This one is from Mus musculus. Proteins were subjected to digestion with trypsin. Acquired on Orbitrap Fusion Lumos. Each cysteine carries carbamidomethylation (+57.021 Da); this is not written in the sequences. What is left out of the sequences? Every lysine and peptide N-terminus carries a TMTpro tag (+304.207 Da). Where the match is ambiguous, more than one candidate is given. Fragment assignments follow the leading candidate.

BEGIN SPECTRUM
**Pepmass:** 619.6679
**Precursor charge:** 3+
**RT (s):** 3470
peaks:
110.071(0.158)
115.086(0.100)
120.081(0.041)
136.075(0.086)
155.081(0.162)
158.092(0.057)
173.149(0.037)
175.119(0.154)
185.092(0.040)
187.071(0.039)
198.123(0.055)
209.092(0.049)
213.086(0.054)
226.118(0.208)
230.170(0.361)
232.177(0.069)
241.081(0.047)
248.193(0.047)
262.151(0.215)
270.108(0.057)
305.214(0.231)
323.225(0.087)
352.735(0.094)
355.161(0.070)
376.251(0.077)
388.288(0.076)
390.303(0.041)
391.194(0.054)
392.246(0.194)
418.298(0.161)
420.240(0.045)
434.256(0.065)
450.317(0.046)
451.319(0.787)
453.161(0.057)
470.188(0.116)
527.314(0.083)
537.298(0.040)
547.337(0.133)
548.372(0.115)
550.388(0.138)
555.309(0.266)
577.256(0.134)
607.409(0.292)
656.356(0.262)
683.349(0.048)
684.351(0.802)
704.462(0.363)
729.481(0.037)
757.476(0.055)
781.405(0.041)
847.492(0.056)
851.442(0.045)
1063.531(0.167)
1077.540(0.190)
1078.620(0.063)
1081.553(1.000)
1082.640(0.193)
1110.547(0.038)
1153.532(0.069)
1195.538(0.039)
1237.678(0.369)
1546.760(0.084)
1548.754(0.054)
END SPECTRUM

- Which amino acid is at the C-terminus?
  Lysine, written K.

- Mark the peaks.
  684.351 = b3+ | 451.319 = y1+ | 704.462 = y4+ | 607.409 = y3+ | 555.309 = b2+ | 656.356 = a3+ | 305.214 = cleaved tag | 392.246 = b1+ | 550.388 = y2+ | 470.188 = internal PQED | 352.735 = y4++ | 136.075 = immonium Y | 527.314 = a2+ | 355.161 = internal EPQ | 1153.532 = b7+ | 270.108 = internal DPG | 781.405 = b4+ | 537.298 = b2-H2O+

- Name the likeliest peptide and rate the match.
  SYEPQEDPGVK
Chance of being right: 0.99

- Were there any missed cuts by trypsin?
  No missed sites.

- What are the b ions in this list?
  b1, b2, b3, b4 and b7.